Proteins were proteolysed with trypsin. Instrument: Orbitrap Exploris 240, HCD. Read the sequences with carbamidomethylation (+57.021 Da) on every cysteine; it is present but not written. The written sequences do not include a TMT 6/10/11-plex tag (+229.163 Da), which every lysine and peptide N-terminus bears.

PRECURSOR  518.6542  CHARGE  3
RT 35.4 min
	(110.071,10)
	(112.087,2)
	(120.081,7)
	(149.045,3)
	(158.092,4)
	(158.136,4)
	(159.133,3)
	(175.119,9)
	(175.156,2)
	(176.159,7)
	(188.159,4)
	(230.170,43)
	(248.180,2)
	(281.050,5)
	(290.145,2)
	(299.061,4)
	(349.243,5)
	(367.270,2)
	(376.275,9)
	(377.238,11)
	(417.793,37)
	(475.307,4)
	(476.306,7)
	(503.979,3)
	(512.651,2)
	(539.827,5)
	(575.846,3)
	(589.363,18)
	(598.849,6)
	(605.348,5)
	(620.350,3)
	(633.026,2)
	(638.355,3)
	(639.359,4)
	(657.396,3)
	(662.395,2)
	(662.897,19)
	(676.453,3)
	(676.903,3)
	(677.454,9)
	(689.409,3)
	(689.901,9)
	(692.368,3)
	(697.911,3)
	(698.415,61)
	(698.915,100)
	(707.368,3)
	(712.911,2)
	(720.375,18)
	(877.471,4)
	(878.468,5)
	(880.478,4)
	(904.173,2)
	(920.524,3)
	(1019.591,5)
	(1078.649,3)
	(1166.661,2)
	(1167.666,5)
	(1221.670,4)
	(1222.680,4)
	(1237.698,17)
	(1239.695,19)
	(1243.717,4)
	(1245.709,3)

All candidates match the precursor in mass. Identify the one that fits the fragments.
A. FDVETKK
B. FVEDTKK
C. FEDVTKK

It is B, FVEDTKK. The counts of b and y ions that match are 6 for A, 11 for B and 6 for C.

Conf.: 99%
Fragment matches: 230.170 = whole tag, 417.793 = y3++, 589.363 = y6++, 720.375 = b4+, 377.238 = b1+, 376.275 = y1+, 120.081 = imm. F, 476.306 = b2+, 605.348 = b3+, 349.243 = a1+, 539.827 = y5++, 475.307 = y4++, 1078.649 = y5+, 367.270 = y2++, 512.651 = parent-H2O+++